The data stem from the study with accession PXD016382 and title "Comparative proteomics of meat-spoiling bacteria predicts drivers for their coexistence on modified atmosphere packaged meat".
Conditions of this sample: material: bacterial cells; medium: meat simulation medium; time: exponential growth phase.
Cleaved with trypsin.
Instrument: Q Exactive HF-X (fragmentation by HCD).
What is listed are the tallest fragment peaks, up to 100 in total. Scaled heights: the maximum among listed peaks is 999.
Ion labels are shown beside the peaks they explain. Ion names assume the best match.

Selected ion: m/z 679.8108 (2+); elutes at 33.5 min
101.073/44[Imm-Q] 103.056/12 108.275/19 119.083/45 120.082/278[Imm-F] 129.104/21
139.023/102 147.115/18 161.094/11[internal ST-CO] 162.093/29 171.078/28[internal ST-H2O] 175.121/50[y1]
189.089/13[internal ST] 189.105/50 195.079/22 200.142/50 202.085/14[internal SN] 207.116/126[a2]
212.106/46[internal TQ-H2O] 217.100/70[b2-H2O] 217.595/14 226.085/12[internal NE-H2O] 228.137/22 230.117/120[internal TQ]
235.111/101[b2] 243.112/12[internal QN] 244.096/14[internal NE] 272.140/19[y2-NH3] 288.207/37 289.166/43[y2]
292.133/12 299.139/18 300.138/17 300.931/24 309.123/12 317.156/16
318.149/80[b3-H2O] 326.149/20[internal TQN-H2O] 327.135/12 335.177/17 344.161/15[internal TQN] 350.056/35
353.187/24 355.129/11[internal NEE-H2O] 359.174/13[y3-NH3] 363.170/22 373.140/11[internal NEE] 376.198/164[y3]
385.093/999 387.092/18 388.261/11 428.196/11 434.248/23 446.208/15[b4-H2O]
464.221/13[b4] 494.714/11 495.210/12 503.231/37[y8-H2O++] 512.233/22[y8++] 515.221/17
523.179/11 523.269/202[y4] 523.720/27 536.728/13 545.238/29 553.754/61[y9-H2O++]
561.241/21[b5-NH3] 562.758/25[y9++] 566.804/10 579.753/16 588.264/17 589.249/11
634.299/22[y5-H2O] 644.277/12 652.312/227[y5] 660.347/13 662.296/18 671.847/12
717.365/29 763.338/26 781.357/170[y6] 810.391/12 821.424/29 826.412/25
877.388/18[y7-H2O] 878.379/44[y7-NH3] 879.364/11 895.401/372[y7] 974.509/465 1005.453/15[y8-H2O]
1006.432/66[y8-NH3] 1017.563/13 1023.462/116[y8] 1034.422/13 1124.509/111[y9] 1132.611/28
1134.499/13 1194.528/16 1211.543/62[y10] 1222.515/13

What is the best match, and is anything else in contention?
FSTQNEEFSNR
Confidence: secure, 99%

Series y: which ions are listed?
y1, y2, y3, y4, y5, y6, y7, y8, y9 and y10.